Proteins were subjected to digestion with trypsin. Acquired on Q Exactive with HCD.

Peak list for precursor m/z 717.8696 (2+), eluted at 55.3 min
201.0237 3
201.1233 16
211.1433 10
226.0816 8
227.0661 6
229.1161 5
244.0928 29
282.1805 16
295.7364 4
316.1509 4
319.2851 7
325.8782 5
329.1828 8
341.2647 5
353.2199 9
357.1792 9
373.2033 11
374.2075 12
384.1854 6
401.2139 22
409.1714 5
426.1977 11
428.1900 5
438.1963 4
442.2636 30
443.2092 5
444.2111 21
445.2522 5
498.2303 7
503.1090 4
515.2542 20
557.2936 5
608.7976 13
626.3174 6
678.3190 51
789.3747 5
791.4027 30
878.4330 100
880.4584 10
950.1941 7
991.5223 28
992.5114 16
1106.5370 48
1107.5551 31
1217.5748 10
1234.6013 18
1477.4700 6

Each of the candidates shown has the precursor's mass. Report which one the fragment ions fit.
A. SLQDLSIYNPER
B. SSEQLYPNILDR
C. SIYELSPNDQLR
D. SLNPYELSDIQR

A
b and y ions matched: 12 for A, 0 for B, 2 for C and 2 for D.

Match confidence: confident, 99%
Fragment annotation: 201.1233 [b2]; 229.1161 [int. DL]; 244.0928 [int. QD]; 316.1509 [int. DLS]; 329.1828 [b3]; 357.1792 [int. LQD]; 384.1854 [y3-NH3]; 401.2139 [y3]; 426.1977 [b4-H2O]; 444.2111 [b4]; 498.2303 [y4-NH3]; 515.2542 [y4]; 557.2936 [b5]; 608.7976 [y10-H2O^2]; 626.3174 [b6-H2O]; 678.3190 [y5]; 791.4027 [y6]; 878.4330 [y7]; 991.5223 [y8]; 1106.5370 [y9]; 1217.5748 [y10-NH3]; 1234.6013 [y10]